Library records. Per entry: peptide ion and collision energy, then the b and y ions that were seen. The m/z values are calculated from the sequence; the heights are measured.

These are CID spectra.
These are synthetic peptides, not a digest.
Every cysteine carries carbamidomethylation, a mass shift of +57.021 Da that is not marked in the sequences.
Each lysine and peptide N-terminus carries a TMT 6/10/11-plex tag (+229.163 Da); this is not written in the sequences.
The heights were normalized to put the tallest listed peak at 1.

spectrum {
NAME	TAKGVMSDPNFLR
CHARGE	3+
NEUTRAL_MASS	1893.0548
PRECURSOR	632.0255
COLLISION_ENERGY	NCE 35
331.2179;0.01 "b1",
380.2601;0.02 "b3^2+",
408.7708;0.02 "b4^2+",
458.3050;0.08 "b5^2+",
523.8253;0.04 "b6^2+",
567.3413;0.05 "b7^2+",
624.8547;1.00 "b8^2+",
646.3671;0.79 "y5",
730.4026;0.07 "b10^2+",
782.4294;0.02 "y12^2+",
803.9368;0.03 "b11^2+",
848.4261;0.01 "y7",
860.4788;0.04 "b12^2+",
979.4666;0.02 "y8"
}

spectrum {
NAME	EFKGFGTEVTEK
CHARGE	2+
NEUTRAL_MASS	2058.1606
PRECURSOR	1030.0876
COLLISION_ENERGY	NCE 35
359.2128;0.13 "b1",
376.2757;0.59 "y1",
505.3183;0.23 "y2",
506.2812;0.11 "b2",
562.8289;0.03 "b6^2+",
570.3109;0.01 "y8^2+",
606.3660;0.46 "y3",
613.3527;0.03 "b7^2+",
677.8740;0.17 "b8^2+",
705.4344;0.50 "y4",
727.4082;0.12 "b9^2+",
777.9321;0.32 "b10^2+",
834.4770;0.22 "y5",
842.4534;0.29 "b11^2+",
850.9848;0.96 "y11^2+",
863.5391;0.65 "b3",
920.5605;0.21 "b4",
935.5247;0.13 "y6",
992.5461;0.55 "y7",
1067.6290;0.41 "b5",
1124.6505;0.15 "b6",
1139.6146;0.18 "y8",
1196.6360;1.00 "y9",
1225.6981;0.14 "b7",
1354.7407;0.58 "b8",
1453.8091;0.35 "b9",
1553.8939;0.20 "y10",
1554.8568;0.25 "b10",
1683.8994;0.67 "b11",
1700.9624;0.21 "y11"
}

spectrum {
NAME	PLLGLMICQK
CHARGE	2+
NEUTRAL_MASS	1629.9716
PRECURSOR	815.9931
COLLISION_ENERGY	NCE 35
327.2230;0.01 "b1",
376.2757;0.19 "y1",
440.3070;0.52 "b2",
454.7484;0.01 "y5^2+",
504.3343;0.11 "y2",
553.3911;0.48 "b3",
610.4125;0.36 "b4",
664.3650;0.46 "y3",
723.4966;0.43 "b5",
777.4490;0.37 "y4",
854.5371;0.37 "b6",
908.4895;0.46 "y5",
967.6212;0.23 "b7",
1021.5735;0.21 "y6",
1078.5951;1.00 "y7",
1127.6519;0.07 "b8",
1191.6791;0.32 "y8",
1255.7104;0.09 "b9",
1304.7632;0.06 "y9"
}

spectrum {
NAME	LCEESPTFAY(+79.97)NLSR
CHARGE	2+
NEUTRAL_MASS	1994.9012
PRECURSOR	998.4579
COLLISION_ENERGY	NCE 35
343.2543;0.11 "b1",
375.2350;0.03 "y3",
475.7102;0.03 "y7^2+",
489.2780;0.03 "y4",
503.2849;0.09 "b2",
574.7604;0.38 "y9^2+",
632.3275;0.22 "b3",
732.3076;0.05 "y5",
761.3701;0.44 "b4",
803.3447;0.08 "y6",
827.3344;0.03 "y13^2+",
848.4022;0.40 "b5",
945.4549;0.14 "b6",
950.4131;1.00 "y7",
1046.5026;0.08 "b7",
1051.4608;0.12 "y8",
1148.5135;0.31 "y9",
1193.5710;0.09 "b8",
1235.5457;0.22 "y10",
1264.6082;0.07 "b9",
1364.5883;0.04 "y11",
1493.6309;0.01 "y12",
1507.6378;0.04 "b10",
1621.6807;0.04 "b11",
1653.6615;0.46 "y13",
1734.7648;0.03 "b12",
1821.7968;0.04 "b13"
}

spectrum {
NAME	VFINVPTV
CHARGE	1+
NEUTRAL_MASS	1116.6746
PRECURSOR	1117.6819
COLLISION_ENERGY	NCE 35
329.2386;0.01 "b1",
476.3070;0.06 "b2",
589.3911;0.09 "b3",
703.4340;0.44 "b4",
802.5024;1.00 "b5",
899.5552;0.01 "b6",
1000.6029;0.06 "b7"
}

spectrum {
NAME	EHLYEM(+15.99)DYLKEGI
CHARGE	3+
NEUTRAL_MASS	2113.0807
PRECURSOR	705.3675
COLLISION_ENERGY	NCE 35
305.1815;0.01 "b3^2+",
359.2128;0.03 "b1",
386.7132;0.04 "b4^2+",
451.2345;0.18 "b5^2+",
476.2893;0.04 "y6^2+",
496.2717;0.12 "b2",
524.7522;0.25 "b6^2+",
582.2657;1.00 "b7^2+",
607.3204;0.04 "y8^2+",
609.3558;0.19 "b3",
663.7973;0.85 "b8^2+",
671.8417;0.06 "y9^2+",
675.4238;0.63 "y4",
720.3394;0.24 "b9^2+",
753.3734;0.04 "y10^2+",
772.4191;0.16 "b4",
788.5079;0.40 "y5",
878.4449;0.03 "y12^2+",
898.9683;0.29 "b10^2+",
901.4617;0.10 "b5",
951.5712;0.15 "y6",
963.4896;0.01 "b11^2+",
992.0003;0.03 "b12^2+",
1048.4971;0.03 "b6",
1066.5981;0.09 "y7",
1163.5240;0.03 "b7",
1213.6335;0.03 "y8"
}

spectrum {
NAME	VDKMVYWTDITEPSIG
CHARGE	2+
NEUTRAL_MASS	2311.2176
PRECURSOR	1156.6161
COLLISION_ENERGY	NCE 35
373.2082;0.04 "y4",
444.2656;0.04 "b2",
741.4150;0.04 "b8^2+",
798.9285;0.50 "b9^2+",
801.5234;0.01 "b3",
855.4705;0.27 "b10^2+",
905.9943;0.19 "b11^2+",
932.5640;0.03 "b4",
970.5156;1.00 "b12^2+",
1019.0420;0.04 "b13^2+",
1031.6323;0.07 "b5",
1062.5580;0.11 "b14^2+",
1118.5364;0.01 "y10",
1119.1001;0.10 "b15^2+",
1194.6957;0.07 "b6",
1380.6682;0.04 "y12",
1481.8226;0.02 "b8",
1596.8496;0.04 "b9",
1709.9337;0.04 "b10",
1810.9813;0.02 "b11",
1868.9666;0.01 "y14",
1940.0239;0.10 "b12"
}